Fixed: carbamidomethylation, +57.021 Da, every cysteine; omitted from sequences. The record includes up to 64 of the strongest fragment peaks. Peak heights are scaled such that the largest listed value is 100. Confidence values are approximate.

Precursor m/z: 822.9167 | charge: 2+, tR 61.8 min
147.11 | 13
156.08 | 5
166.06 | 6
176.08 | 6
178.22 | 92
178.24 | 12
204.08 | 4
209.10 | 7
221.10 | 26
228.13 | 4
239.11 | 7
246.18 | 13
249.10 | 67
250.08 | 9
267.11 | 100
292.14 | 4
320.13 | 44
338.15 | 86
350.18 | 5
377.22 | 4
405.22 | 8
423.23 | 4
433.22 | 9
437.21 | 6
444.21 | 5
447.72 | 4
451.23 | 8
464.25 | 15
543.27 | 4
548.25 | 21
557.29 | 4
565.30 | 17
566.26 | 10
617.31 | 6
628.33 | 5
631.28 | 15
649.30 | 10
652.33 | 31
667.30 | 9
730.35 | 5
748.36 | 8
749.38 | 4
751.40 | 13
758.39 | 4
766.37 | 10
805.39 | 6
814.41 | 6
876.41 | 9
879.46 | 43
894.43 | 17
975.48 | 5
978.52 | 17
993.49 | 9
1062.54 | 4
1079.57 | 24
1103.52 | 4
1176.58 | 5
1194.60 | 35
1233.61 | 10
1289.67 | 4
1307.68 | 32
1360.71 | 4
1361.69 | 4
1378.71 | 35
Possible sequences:
* EHALDTVGAVSTSMVK	secure, 99%
Modified residues: none | Calculated monoisotopic mass: 1643.8189 Da | Precursor error: -0.0 ppm | Share of listed intensity explained: 77% | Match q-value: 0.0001 | Measured neutral mass: 1643.819 Da | Residues whose order the peaks leave open: G8-A9
Marked peaks:
147.11 → y1
246.18 → y2
377.22 → y3
464.25 → y4
565.30 → y5
652.33 → y6
751.40 → y7
879.46 → y9
978.52 → y10
1079.57 → y11
1194.60 → y12
1307.68 → y13
1378.71 → y14
758.39 → y15^2+
267.11 → b2
338.15 → b3
451.23 → b4
566.26 → b5
667.30 → b6
766.37 → b7
894.43 → b9
447.72 → b9^2+
993.49 → b10
1176.58 → y12-H2O
1289.67 → y13-H2O
1360.71 → y14-H2O
1361.69 → y14-NH3
749.38 → y15-H2O^2+
249.10 → b2-H2O
320.13 → b3-H2O
433.22 → b4-H2O
548.25 → b5-H2O
649.30 → b6-H2O
748.36 → b7-H2O
805.39 → b8-H2O
876.41 → b9-H2O
975.48 → b10-H2O
1062.54 → b11-H2O
239.11 → a2
423.23 → a4
814.41 → precursor-NH3^2+
209.10 → int HA
228.13 → int VGA
437.21 → int HALD

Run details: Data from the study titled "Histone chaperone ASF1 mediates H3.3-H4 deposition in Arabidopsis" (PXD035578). The biological source of the sample is Arabidopsis thaliana. Conditions of this sample: strain: Col-0; method: IP-MS, 140 min gradient, Orbitrap. The digesting enzyme was trypsin. Note that fragmentation was by HCD.